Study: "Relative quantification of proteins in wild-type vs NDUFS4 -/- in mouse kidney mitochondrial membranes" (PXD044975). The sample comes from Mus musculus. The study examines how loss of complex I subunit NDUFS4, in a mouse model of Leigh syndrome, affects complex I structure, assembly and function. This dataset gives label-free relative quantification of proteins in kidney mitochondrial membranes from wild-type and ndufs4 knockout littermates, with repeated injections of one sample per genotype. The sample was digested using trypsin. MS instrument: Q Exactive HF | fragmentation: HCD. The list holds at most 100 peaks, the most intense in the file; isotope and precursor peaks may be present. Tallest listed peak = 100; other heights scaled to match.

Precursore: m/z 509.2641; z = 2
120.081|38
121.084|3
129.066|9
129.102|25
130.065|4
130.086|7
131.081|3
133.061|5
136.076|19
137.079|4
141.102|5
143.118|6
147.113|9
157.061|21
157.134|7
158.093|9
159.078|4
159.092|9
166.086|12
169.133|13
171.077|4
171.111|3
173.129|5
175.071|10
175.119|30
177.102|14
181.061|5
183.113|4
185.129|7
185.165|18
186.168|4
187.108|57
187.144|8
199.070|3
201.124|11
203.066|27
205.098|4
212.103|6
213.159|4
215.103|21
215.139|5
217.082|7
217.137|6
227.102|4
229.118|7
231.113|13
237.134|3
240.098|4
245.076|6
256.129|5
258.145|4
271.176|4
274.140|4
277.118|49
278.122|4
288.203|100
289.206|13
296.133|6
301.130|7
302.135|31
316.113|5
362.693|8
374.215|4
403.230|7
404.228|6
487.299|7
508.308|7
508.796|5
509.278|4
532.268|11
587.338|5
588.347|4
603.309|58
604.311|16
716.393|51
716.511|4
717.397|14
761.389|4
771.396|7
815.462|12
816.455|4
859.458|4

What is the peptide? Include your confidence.
* SDVIAEDLR (very strong)

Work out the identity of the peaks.
y(1) = 175.119 | y(2) = 288.203 | y(3) = 403.230 | y(4) = 532.268 | y(5) = 603.309 | y(6) = 716.393 | y(7) = 815.462 | b(2) = 203.066 | b(3) = 302.135 | y(1)-NH3 = 158.093 | y(2)-NH3 = 271.176 | a(2) = 175.071 | a(3) = 274.140 | internal AED = 316.113 | y(2) iso1 = 289.206 | y(5) iso1 = 604.311 | y(6) iso1 = 717.397

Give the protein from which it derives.
Solute carrier family 12 member 3 (Slc12a3, P59158), residues 708 to 716.

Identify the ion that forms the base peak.
m/z 288.203 is due to y(2), that is, the last 2 residues (LR), charge 1+.

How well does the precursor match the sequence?
The deviation from the calculated m/z of 509.2642 is -0.2 ppm.